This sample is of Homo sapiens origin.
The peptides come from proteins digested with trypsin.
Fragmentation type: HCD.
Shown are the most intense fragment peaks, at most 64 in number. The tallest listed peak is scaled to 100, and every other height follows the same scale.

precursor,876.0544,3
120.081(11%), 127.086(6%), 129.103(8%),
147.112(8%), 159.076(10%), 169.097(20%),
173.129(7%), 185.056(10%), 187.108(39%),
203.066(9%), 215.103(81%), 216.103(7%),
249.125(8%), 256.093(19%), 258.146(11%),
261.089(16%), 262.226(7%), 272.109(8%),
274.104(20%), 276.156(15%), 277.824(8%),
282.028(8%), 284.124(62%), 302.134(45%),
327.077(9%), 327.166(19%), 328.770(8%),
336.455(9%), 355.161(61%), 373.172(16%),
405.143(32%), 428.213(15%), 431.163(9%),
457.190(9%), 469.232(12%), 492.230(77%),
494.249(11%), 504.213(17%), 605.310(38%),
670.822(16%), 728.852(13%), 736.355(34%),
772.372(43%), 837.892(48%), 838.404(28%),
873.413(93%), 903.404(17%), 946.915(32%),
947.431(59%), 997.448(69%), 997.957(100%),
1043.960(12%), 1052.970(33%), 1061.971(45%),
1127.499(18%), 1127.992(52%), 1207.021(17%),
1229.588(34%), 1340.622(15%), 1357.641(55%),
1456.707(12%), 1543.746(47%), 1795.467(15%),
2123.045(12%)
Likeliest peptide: VDSAMETSMMSVQENIHMLSEEK - confident
PTMs: none | Precursor mass error: -0.6 ppm | Share of listed intensity explained: 75% | Cleavages seen: 17 of 22 | Source protein: RB1-inducible coiled-coil protein 1 (RB1CC1, Q8TDY2) | Residues: 1434-1456 | Species: Homo sapiens | Order taken from the database: V1-D2, T7-S8, E14-I16, S20-E21
Fragment annotation: y(1) 147.112 | y(2) 276.156 | y(4) 492.230 | y(5) 605.310 | y(6) 736.355 | y(7) 873.413 | y(10) 1229.588 | y(11) 1357.641 | y(12) 1456.707 | y(12)²⁺ 728.852 | y(13) 1543.746 | y(13)²⁺ 772.372 | y(14)²⁺ 837.892 | y(15)²⁺ 903.404 | y(17)²⁺ 997.448 | y(18)²⁺ 1061.971 | y(19)²⁺ 1127.499 | b(2) 215.103 | b(3) 302.134 | b(4) 373.172 | b(5) 504.213 | y(1)-H2O 129.103 | y(2)-H2O 258.146 | y(11)-NH3 1340.622 | y(18)-H2O²⁺ 1052.970 | b(3)-H2O 284.124 | b(4)-H2O 355.161 | a(2) 187.108 | internal SA 159.076 | internal DS-H2O 185.056 | internal DS 203.066 | internal DSA-H2O 256.093 | internal ME 261.089 | internal DSA 274.104 | internal DSAM 405.143 | y(17)²⁺ isotope 997.957